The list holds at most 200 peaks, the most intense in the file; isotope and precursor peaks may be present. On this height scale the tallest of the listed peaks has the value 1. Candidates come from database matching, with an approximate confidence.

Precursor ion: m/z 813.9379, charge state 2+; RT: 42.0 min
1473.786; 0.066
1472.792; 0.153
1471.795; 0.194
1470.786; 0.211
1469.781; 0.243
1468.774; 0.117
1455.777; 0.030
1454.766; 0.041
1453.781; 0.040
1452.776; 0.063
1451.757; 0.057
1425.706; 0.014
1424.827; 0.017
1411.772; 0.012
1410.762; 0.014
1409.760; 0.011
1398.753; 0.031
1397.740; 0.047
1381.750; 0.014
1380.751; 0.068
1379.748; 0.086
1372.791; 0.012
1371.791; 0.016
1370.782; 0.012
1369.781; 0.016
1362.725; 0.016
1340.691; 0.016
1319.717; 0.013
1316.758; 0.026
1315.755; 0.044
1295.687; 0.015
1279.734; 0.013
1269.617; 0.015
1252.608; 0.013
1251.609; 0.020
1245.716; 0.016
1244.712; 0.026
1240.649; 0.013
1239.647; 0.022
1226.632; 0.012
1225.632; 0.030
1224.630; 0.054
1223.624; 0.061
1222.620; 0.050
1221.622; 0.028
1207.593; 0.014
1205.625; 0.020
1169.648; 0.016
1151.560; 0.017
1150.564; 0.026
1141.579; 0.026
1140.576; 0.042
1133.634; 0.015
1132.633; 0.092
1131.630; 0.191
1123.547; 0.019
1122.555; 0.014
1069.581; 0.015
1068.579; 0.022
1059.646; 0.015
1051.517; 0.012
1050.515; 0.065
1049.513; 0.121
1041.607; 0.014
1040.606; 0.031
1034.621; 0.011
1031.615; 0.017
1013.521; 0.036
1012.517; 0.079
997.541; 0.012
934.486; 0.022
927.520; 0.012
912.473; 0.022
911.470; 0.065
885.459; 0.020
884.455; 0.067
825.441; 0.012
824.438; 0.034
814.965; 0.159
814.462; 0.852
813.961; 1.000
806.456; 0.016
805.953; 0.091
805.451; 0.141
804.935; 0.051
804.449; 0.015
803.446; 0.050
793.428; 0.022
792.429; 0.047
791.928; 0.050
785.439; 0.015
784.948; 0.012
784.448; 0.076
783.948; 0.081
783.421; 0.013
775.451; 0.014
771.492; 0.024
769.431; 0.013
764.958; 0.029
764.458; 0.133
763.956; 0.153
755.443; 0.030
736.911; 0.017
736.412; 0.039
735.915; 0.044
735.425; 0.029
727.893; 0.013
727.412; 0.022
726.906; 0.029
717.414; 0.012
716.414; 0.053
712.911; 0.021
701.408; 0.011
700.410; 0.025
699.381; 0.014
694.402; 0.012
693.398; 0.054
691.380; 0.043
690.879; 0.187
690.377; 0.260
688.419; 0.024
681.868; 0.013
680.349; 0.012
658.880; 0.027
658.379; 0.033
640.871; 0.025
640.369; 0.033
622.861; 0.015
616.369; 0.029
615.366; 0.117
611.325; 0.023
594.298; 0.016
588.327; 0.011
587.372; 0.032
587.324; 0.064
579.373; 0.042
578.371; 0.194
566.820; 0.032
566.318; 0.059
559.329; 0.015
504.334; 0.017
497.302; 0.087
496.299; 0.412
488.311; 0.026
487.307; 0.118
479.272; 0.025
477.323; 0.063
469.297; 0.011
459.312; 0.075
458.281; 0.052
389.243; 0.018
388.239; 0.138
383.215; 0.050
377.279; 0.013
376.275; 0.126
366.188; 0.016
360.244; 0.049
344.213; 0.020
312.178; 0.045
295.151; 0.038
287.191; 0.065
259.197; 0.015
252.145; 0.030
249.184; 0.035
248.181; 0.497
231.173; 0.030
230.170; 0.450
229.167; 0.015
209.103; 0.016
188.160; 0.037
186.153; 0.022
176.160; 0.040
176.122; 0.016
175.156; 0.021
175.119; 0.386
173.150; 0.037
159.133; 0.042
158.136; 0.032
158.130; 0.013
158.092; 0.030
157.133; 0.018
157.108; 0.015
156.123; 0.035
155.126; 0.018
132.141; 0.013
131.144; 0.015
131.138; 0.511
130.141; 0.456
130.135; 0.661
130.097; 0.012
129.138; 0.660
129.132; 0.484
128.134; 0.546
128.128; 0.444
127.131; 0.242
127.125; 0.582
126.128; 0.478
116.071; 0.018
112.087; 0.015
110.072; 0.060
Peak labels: 376.275 [y1]; 477.323 [y2]; 578.371 [y3]; 693.398 [y4]; 824.438 [y5]; 911.470 [y6]; 1012.517 [y7]; 1140.576 [y8]; 1239.647 [y9]; 1340.691 [y10]; 287.191 [b1]; 388.239 [b2]; 487.307 [b3]; 615.366 [b4]; 716.414 [b5]; 803.446 [b6]; 934.486 [b7]; 1049.513 [b8]; 1150.564 [b9]; 1251.609 [b10]; 1122.555 [y8-H2O]; 1123.547 [y8-NH3]; 1222.620 [y9-NH3]; 611.325 [y9-H2O++]; 469.297 [b3-H2O]; 699.381 [b5-NH3]; 785.439 [b6-H2O]; 259.197 [a1]; 360.244 [a2]; 459.312 [a3]; 587.372 [a4]; 688.419 [a5]; 775.451 [a6]; 1223.624 [a10]; 804.935 [p-H2O++]; 230.170 [cleaved tag]; 126.128 [tag reporter]; 127.125 [tag reporter]; 127.131 [tag reporter]; 128.128 [tag reporter]; 128.134 [tag reporter]; 129.132 [tag reporter]; 129.138 [tag reporter]; 130.135 [tag reporter]; 130.141 [tag reporter]; 131.138 [tag reporter]; 131.144 [tag reporter]; 132.141 [tag reporter 13C]; 231.173 [cleaved tag 13C]; 377.279 [y1 13C]; 389.243 [b2 13C]; 488.311 [b3 13C]; 579.373 [y3 13C]; 616.369 [b4 13C]; 694.402 [y4 13C]; 717.414 [b5 13C]; 804.449 [b6 13C]; 825.441 [y5 13C]; 912.473 [y6 13C]; 1013.521 [y7 13C]; 1050.515 [b8 13C]; 1051.517 [b8 13C2]; 1141.579 [y8 13C]; 1151.560 [b9 13C]; 1224.630 [a10 13C]; 1225.632 [a10 13C2]; 1226.632 [a10 13C3]; 1240.649 [y9 13C]; 1252.608 [b10 13C]
Proposed peptide: [+229.1629]-GTVQTSMDTTK[+229.1629]
ID confidence: very high, 99%
Modified residues: a TMT 6/10/11-plex tag on the N-terminus and a TMT 6/10/11-plex tag on K11
Molecular formula: C62[13C]8H121N15[15N]2O24S
Calculated mass: 1625.8700 Da
Cleavages seen: 10 of 10
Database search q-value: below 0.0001
Protein: Perilipin-4 (PLIN4, A0A3Q2LFC7)
Protein's organism: Equus caballus

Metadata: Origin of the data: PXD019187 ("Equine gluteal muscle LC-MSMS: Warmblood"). Sample from Equus caballus. Conditions of this sample: strain: Warmblood; material: gluteus medius muscle; mixed groups: myofibrillar myopathy and control horses in one TMT10 set; extract: RIPA buffer protein extract, tryptic peptides. Protease: trypsin. The instrument used was Q Exactive HF.